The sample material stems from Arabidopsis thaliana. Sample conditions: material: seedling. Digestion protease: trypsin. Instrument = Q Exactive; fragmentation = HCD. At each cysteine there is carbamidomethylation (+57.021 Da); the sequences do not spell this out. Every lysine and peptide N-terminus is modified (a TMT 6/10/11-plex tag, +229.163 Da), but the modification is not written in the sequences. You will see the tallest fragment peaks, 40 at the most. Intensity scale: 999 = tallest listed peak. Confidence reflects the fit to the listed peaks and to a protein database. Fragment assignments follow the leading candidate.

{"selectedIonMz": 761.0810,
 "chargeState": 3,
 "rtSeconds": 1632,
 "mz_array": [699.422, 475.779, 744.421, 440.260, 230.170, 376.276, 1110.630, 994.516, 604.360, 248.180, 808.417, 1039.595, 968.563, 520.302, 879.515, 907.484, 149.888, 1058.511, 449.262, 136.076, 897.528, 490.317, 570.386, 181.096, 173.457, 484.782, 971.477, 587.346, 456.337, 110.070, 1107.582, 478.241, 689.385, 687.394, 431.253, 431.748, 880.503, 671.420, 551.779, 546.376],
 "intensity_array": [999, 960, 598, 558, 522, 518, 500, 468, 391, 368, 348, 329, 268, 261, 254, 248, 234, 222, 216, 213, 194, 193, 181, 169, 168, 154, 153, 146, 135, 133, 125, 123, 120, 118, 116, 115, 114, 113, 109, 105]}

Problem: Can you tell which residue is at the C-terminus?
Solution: The residue is lysine (K).

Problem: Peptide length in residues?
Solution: 17 residues long.

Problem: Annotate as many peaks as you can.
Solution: y1 +K (376.28); y2 +N (490.32); y3 +N (604.36); y5 +GM[Oxidation] (808.42); y6 +Y (971.48); y7 +S (1058.51); b2 +II (456.34); b3 +N (570.39); b4 +E (699.42); b6 +PT (897.53); b7 +A (968.56); b8 +A (1039.60); b9 +A (1110.63); y4-64 (687.39); y5-64 (744.42); y6-64 (907.48); y7-64 (994.52); b6-18 (879.52); b6-17 (880.50); imm. Y (136.08); tag ion (230.17)

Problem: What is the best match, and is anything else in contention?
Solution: IINEPTAAALSYGM[Oxidation]NNK [very high, 99%]

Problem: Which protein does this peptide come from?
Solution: Heat shock 70 kDa protein 9, mitochondrial (HSP70-9, Q8GUM2), residues 218 to 234 (other genes whose proteins hold it: 1).

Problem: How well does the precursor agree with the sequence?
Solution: Computed m/z 761.0803, giving +1.0 ppm error.